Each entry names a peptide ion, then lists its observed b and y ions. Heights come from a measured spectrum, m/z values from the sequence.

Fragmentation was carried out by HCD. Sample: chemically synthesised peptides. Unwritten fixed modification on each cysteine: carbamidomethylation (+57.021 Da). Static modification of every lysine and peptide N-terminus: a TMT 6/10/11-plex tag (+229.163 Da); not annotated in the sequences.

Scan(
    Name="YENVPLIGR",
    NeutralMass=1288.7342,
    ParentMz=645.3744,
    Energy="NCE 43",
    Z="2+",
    data={1058.6084: (1, "b7"), 945.5243: (11, "b6"), 897.5153: (11, "y8"), 832.4402: (7, "b5"), 768.4727: (15, "y7"), 735.3875: (66, "b4"), 654.4297: (10, "y6"), 636.3190: (100, "b3"), 555.3613: (37, "y5"), 522.2761: (36, "b2"), 458.3085: (3, "y4"), 393.2336: (23, "b1"), 345.2245: (9, "y3"), 232.1404: (15, "y2"), 175.1190: (50, "y1")}
)

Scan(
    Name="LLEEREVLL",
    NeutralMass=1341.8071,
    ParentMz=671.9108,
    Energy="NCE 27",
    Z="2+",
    data={1098.6356: (5, "b7"), 1000.5673: (18, "y8"), 887.4833: (6, "y7"), 758.4407: (42, "y6"), 714.4235: (19, "b4"), 629.3981: (16, "y5"), 606.3635: (100, "b8++"), 585.3809: (60, "b3"), 549.8215: (32, "b7++"), 500.7873: (20, "y8++"), 500.2873: (20, "b6++"), 456.3383: (10, "b2"), 435.7660: (18, "b5++"), 344.2544: (4, "y3"), 343.2543: (36, "b1"), 245.1860: (34, "y2"), 132.1019: (3, "y1")}
)

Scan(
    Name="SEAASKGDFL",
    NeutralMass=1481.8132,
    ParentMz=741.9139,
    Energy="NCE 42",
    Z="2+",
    data={1166.6255: (8, "y9"), 1037.5829: (9, "y8"), 966.5458: (8, "y7"), 895.5087: (13, "y6"), 808.4766: (11, "y5"), 676.3665: (8, "b9++"), 675.3511: (23, "b5"), 602.8323: (100, "b8++"), 588.3190: (46, "b4"), 545.3188: (5, "b7++"), 517.2819: (53, "b3"), 516.8081: (11, "b6++"), 446.2448: (65, "b2"), 317.2022: (36, "b1"), 279.1703: (2, "y2")}
)

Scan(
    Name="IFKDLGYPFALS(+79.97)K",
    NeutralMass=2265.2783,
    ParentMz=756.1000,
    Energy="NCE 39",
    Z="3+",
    data={1295.7764: (10, "b7"), 1132.7130: (10, "b6"), 1075.6915: (3, "b5"), 971.5165: (2, "y6"), 962.6075: (8, "b4"), 862.5130: (5, "b11++"), 847.5806: (3, "b3"), 805.9709: (14, "b10++"), 770.4524: (20, "b9++"), 727.3953: (2, "y4"), 696.9182: (11, "b8++"), 648.3918: (100, "b7++"), 566.8602: (60, "b6++"), 538.3494: (22, "b5++"), 490.3227: (4, "b2"), 486.2619: (4, "y6++"), 481.8074: (90, "b4++"), 424.2939: (5, "b3++"), 376.2757: (19, "y1"), 343.2543: (15, "b1")}
)

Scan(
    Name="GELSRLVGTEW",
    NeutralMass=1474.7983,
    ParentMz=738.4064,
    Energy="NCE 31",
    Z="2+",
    data={1271.7157: (5, "b10"), 1189.6212: (4, "y10"), 1142.6731: (3, "b9"), 1060.5786: (15, "y9"), 1041.6254: (3, "b8"), 984.6039: (4, "b7"), 947.4945: (7, "y8"), 885.5355: (2, "b6"), 860.4625: (2, "y7"), 772.4515: (4, "b5"), 704.3614: (3, "y6"), 636.3615: (100, "b10++"), 616.3503: (5, "b4"), 591.2773: (2, "y5"), 571.8402: (15, "b9++"), 529.3184: (10, "b3"), 521.3163: (7, "b8++"), 492.8056: (13, "b7++"), 492.2089: (3, "y4"), 443.2714: (6, "b6++"), 435.1874: (1, "y3"), 416.2343: (17, "b2"), 386.7294: (13, "b5++"), 334.1397: (4, "y2"), 287.1917: (5, "b1"), 205.0972: (10, "y1")}
)

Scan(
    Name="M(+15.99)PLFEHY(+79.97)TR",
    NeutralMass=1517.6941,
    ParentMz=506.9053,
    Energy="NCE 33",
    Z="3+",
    data={1142.5031: (3, "y8"), 1045.4503: (2, "y7"), 932.3662: (30, "y6"), 863.4534: (13, "b5"), 785.2978: (22, "y5"), 734.4108: (13, "b4"), 656.2552: (83, "y4"), 622.2747: (4, "b7++"), 587.3424: (34, "b3"), 571.7551: (22, "y8++"), 519.1963: (71, "y3"), 500.7598: (8, "b6++"), 474.2584: (4, "b2"), 466.6867: (24, "y6++"), 393.1525: (15, "y5++"), 377.2056: (81, "b1"), 328.6312: (100, "y4++"), 276.1666: (19, "y2"), 175.1190: (10, "y1")}
)

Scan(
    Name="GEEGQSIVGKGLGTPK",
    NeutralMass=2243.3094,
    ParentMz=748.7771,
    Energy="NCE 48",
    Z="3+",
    data={1086.5629: (4, "b9"), 1029.5414: (6, "b8"), 930.4730: (16, "b7"), 835.9775: (1, "b13++"), 817.3889: (46, "b6"), 801.5032: (8, "y6"), 750.9247: (4, "b11++"), 744.4817: (3, "y5"), 730.3569: (37, "b5"), 722.4140: (3, "b10++"), 714.4711: (2, "y10++"), 631.3976: (10, "y4"), 608.3949: (3, "y8++"), 602.2983: (23, "b4"), 545.2769: (34, "b3"), 473.3285: (100, "y2"), 416.2343: (43, "b2"), 376.2757: (32, "y1"), 316.2025: (16, "y4++"), 287.1917: (30, "b1"), 237.1679: (1, "y2++")}
)

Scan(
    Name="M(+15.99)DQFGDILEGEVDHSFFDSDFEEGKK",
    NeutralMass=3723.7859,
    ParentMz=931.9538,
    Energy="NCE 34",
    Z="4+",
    data={1893.9635: (3, "y12"), 1806.9314: (4, "y11"), 1694.7781: (6, "b13"), 1659.8630: (5, "y10"), 1579.7511: (3, "b12"), 1512.7946: (8, "y9"), 1480.6827: (9, "b11"), 1479.7241: (3, "y22++"), 1397.7677: (14, "y8"), 1351.6401: (3, "b10"), 1337.1578: (8, "y19++"), 1310.7356: (4, "y7"), 1294.6187: (10, "b9"), 1280.6158: (12, "y18++"), 1265.5496: (5, "b20++"), 1216.0945: (18, "y17++"), 1195.7087: (14, "y6"), 1187.5839: (4, "y16++"), 1165.5760: (16, "b8"), 1164.5200: (3, "b18++"), 1123.0625: (15, "y15++"), 1117.1798: (3, "b25+++"), 1078.5275: (3, "y24+++"), 1073.5283: (40, "y14++"), 1052.4921: (48, "b7"), 1048.6403: (8, "y5"), 1016.0148: (41, "y13++"), 959.9382: (7, "b15++"), 947.4854: (100, "y12++"), 939.4080: (76, "b6"), 929.4690: (6, "y20+++"), 919.5977: (11, "y4"), 903.9694: (67, "y11++"), 891.7744: (6, "y19+++"), 854.0797: (8, "y18+++"), 830.4351: (48, "y10++"), 824.3810: (5, "b5"), 811.0654: (17, "y17+++"), 792.0583: (3, "y16+++"), 790.5551: (18, "y3"), 767.3596: (8, "b4"), 756.9009: (27, "y9++"), 749.0441: (8, "y15+++"), 733.5336: (2, "y2"), 716.0213: (8, "y14+++"), 699.3875: (61, "y8++"), 677.6790: (25, "y13+++"), 655.8715: (7, "y7++"), 620.2911: (17, "b3"), 598.3580: (62, "y6++"), 524.8238: (8, "y5++"), 492.2325: (12, "b2"), 460.3025: (16, "y4++"), 395.7812: (24, "y3++"), 377.2056: (5, "b1"), 376.2757: (29, "y1"), 367.2704: (3, "y2++")}
)